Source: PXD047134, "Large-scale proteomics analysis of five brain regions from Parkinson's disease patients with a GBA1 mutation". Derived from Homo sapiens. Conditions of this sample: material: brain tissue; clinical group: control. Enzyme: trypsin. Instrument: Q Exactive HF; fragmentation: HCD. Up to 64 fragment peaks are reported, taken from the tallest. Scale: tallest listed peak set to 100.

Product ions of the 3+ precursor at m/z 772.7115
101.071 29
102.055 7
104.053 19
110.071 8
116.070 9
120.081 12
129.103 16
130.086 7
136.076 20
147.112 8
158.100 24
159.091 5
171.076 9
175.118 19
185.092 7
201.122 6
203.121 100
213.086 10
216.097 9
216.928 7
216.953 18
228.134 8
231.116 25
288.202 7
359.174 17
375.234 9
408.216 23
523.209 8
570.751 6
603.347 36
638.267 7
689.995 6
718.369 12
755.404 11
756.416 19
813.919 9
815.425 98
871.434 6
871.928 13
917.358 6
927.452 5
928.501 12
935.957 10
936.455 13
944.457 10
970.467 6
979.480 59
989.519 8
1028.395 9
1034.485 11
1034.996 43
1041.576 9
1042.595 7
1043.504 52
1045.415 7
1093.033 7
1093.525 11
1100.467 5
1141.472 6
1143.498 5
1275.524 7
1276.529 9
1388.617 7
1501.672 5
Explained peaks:
* 175.118 = y(1)
* 375.234 = y(3)
* 603.347 = y(5)
* 718.369 = y(6)
* 815.425 = y(7)
* 408.216 = y(7)^2
* 928.501 = y(8)
* 1041.576 = y(9)
* 756.416 = y(13)^2
* 813.919 = y(14)^2
* 871.434 = y(15)^2
* 935.957 = y(16)^2
* 979.480 = y(17)^2
* 1043.504 = y(18)^2
* 1093.033 = y(19)^2
* 231.116 = b(2)
* 359.174 = b(3)
* 1275.524 = b(11)
* 638.267 = b(11)^2
* 1388.617 = b(12)
* 1501.672 = b(13)
* 927.452 = y(16)-NH3^2
* 970.467 = y(17)-H2O^2
* 1034.485 = y(18)-H2O^2
* 1034.996 = y(18)-NH3^2
* 203.121 = a(2)
* 185.092 = internal-PD-CO
* 201.122 = internal-IS
* 213.086 = internal-PD
* 216.097 = internal-QS
* 228.134 = internal-VQ
* 101.071 = imm. Q
* 102.055 = imm. E
* 104.053 = imm. M
* 936.455 = y(16)^2 M+1
* 1093.525 = y(19)^2 M+1
* 1276.529 = b(11) M+1
First choice: MVQSEDDARQDIIPDVEISR, probability 99%
Chemical formula: C95H158N28O37S
Calculated mass: 2315.1063 Da
Intensity explained: 74%
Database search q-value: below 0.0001
Measured neutral mass: 2315.113 Da
Order taken from the database: A8-D11, V16-E17, I18-S19